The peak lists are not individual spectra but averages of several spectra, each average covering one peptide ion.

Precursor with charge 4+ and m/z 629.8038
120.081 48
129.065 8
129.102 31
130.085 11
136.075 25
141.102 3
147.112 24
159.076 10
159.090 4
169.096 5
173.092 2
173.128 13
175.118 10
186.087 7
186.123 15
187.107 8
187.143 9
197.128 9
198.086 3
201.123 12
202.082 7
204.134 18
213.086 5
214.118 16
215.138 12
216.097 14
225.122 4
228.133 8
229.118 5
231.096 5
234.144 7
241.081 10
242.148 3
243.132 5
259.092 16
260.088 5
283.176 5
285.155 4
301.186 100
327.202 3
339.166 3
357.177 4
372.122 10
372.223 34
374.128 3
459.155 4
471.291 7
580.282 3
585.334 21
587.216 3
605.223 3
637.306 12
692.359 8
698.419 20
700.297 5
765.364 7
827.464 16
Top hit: EEMSQLTGQNSGDVNVEINVAPGK
Confidence: good, 90%
Modified residues: none; Elemental formula: C103H170N30O41S; Matched intensity: 77%; From protein: Keratin, type I cytoskeletal 9 (KRT9, P35527); Protein positions: 294-317; Taxon: Homo sapiens; Residues the ladder does not order: M3-Q5, L6-V16
Assignments:
m/z 147.112: y1
m/z 204.134: y2
m/z 301.186: y3
m/z 372.223: y4
m/z 471.291: y5
m/z 585.334: y6
m/z 698.419: y7
m/z 827.464: y8
m/z 259.092: b2
m/z 605.223: b5
m/z 129.102: y1-H2O
m/z 130.085: y1-NH3
m/z 186.123: y2-H2O
m/z 187.107: y2-NH3
m/z 283.176: y3-H2O
m/z 241.081: b2-H2O
m/z 372.122: b3-H2O
m/z 459.155: b4-H2O
m/z 587.216: b5-H2O
m/z 700.297: b6-H2O
m/z 231.096: a2
m/z 141.102: AP-CO internal
m/z 159.076: TG internal
m/z 169.096: AP internal
m/z 186.087: GQ internal
m/z 187.143: LT-CO internal
m/z 197.128: LT-H2O internal
m/z 198.086: SQ-H2O internal
m/z 201.123: VE-CO internal
m/z 202.082: NS internal
m/z 214.118: VN internal
m/z 215.138: LT internal
m/z 216.097: SQ internal
m/z 225.122: EI-H2O internal
m/z 228.133: IN internal
m/z 229.118: VE internal
m/z 242.148: QL internal
m/z 243.132: EI internal
m/z 260.088: SGD internal
m/z 285.155: NVA internal
m/z 327.202: INV internal
m/z 339.166: EIN-H2O internal
m/z 357.177: EIN internal
m/z 374.128: NSGD internal

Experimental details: The specimen is from Homo sapiens. Precursors were fragmented using HCD.